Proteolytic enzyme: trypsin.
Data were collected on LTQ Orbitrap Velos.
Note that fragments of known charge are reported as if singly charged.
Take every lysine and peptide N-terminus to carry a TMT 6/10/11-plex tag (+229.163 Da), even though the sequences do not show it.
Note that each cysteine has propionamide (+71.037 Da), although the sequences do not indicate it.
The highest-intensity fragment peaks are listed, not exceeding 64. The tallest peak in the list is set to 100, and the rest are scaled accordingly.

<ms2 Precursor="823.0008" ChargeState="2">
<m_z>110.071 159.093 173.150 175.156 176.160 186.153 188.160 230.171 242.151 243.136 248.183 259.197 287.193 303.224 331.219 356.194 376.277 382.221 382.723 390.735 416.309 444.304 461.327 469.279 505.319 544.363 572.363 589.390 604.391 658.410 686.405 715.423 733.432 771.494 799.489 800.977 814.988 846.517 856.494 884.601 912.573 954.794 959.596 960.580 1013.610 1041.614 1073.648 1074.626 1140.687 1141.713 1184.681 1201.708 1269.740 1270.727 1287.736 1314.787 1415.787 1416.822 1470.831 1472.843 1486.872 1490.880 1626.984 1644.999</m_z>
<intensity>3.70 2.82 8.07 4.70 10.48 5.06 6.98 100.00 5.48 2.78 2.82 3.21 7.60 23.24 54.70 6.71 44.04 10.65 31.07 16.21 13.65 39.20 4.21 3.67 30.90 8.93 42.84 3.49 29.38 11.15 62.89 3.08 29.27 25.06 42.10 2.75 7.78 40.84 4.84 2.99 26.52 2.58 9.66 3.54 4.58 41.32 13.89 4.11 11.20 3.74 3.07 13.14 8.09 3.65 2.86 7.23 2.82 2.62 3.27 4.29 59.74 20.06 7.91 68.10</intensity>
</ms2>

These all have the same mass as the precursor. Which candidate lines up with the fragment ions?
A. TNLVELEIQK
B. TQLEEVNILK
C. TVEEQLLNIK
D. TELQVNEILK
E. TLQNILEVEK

E
Matched b and y ions stand at 4 for A, 6 for B, 4 for C, 4 for D and 18 for E.

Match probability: 0.99
Fragment ions: 230.171 is cleaved tag | 242.151 is int(LQ) | 243.136 is int(LE) | 303.224 is a1 | 331.219 is b1 | 356.194 is int(LQN) | 376.277 is y1 | 416.309 is a2 | 444.304 is b2 | 469.279 is int(LQNI) | 505.319 is y2 | 544.363 is a3 | 572.363 is b3 | 604.391 is y3 | 658.410 is a4 | 686.405 is b4 | 715.423 is y4-H2O | 733.432 is y4 | 771.494 is a5 | 799.489 is b5 | 846.517 is y5 | 912.573 is b6 | 959.596 is y6 | 1041.614 is b7 | 1073.648 is y7 | 1140.687 is b8 | 1184.681 is y8-NH3 | 1201.708 is y8 | 1269.740 is b9 | 1314.787 is y9 | 1644.999 is parent